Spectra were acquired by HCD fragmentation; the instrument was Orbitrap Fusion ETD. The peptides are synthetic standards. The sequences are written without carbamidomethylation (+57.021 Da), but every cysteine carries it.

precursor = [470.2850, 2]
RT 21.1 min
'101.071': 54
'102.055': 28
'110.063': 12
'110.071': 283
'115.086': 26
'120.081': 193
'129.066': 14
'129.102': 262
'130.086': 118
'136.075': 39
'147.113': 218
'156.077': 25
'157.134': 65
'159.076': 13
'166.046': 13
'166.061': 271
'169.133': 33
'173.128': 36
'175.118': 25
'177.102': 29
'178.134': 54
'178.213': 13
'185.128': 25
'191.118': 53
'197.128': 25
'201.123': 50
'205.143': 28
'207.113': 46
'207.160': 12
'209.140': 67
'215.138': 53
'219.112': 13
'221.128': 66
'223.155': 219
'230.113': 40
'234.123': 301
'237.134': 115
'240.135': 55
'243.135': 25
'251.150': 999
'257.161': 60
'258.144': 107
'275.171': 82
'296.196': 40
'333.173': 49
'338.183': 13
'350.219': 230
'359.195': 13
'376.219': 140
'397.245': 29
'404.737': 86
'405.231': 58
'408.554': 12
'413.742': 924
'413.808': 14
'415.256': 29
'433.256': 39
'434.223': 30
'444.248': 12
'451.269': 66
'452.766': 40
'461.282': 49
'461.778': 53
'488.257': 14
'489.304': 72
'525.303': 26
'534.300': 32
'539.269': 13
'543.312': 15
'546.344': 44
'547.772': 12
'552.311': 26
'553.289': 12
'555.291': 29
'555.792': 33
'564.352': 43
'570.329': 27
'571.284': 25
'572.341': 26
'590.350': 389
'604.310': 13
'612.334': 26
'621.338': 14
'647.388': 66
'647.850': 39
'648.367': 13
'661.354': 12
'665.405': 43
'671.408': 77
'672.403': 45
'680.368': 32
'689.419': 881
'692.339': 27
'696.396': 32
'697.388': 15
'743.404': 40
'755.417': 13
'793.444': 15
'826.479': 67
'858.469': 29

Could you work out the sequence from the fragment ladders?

Since the precursor at m/z 470.2850 has charge 2+, its neutral mass is 938.555 Da.

y fragments, read from the C-terminus, starting with one water and one proton (19.018):
y1 147.113: +128.095 = K
y2 275.171: +128.058 = Q
y3 376.219: +101.048 = T
y4 489.304: +113.085 = L/I
y5 590.350: +101.046 = T
y6 689.419: +99.069 = V
y7 826.479: +137.060 = H
Subtracting the last y ion from MH+: 113.08 = L/I

b ladder (N-terminus first), start = proton (1.007):
b2 251.150: +250.143 = a gap that may be H + L/I (this step gives no order)
b3 350.219: +99.069 = V
b4 451.269: +101.050 = T
b5 564.352: +113.083 = L/I
b6 665.405: +101.053 = T
End of the b ladder to MH+ - H2O: 256.15 = a gap that may be K + Q (this step gives no order)

Peptide matched to the spectrum: LHVTLTQK, computed mass 938.555 Da. The masses do not tell L from I, so that choice is not read from the ladders.

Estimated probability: 99%
Ion assignments: 101.071 (Imm-Q); 110.071 (Imm-H); 129.102 (y1-H2O); 130.086 (y1-NH3); 147.113 (y1); 173.128 (internal-VT-CO); 197.128 (internal-TL-H2O); 201.123 (internal-VT); 209.140 (internal-HV-CO); 215.138 (internal-TL); 223.155 (a2); 230.113 (internal-TQ); 237.134 (internal-HV); 251.150 (b2); 257.161 (y2-H2O); 258.144 (y2-NH3); 275.171 (y2); 338.183 (internal-HVT); 350.219 (b3); 359.195 (y3-NH3); 376.219 (y3); 404.737 (y7-H2O^2); 405.231 (y7-NH3^2); 413.742 (y7^2); 415.256 (internal-VTLT); 433.256 (b4-H2O); 444.248 (internal-TLTQ); 451.269 (b4); 461.282 (prec-H2O^2); 461.778 (prec-H2O^2 13C); 489.304 (y4); 546.344 (b5-H2O); 564.352 (b5); 572.341 (y5-H2O); 590.350 (y5); 647.388 (b6-H2O); 665.405 (b6); 671.408 (y6-H2O); 672.403 (y6-H2O 13C); 689.419 (y6); 826.479 (y7)